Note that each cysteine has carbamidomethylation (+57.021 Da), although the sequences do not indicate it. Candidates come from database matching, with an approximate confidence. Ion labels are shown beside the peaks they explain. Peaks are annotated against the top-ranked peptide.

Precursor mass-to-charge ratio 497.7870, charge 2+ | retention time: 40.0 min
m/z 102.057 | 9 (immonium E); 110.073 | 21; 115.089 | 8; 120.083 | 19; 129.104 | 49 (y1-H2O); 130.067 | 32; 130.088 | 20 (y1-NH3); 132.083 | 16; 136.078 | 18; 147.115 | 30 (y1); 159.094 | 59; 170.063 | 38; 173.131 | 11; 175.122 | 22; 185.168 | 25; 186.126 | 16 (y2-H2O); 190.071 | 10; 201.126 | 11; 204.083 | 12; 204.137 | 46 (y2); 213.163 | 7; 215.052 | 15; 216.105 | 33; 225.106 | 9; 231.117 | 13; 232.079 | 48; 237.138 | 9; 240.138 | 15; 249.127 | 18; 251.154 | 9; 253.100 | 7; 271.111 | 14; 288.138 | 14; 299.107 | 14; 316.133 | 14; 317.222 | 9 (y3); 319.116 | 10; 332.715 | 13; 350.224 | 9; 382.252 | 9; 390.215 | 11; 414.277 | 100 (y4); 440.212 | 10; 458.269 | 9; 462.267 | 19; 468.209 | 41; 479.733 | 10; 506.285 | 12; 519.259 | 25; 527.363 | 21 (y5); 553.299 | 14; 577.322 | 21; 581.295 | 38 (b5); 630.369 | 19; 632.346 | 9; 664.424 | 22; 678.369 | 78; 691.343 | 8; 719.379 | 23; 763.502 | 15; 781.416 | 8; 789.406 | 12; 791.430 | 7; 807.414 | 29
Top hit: [-17.0265]-QLNELPLGK (good)
Matched intensity: 26%; Backbone bonds with an ion: 5 of 8; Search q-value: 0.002; Order taken from the database: Q1-E4

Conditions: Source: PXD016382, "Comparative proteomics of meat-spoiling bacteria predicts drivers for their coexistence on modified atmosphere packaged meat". Peptides were generated by digestion with trypsin. Fragmentation: HCD; instrument: Q Exactive HF-X.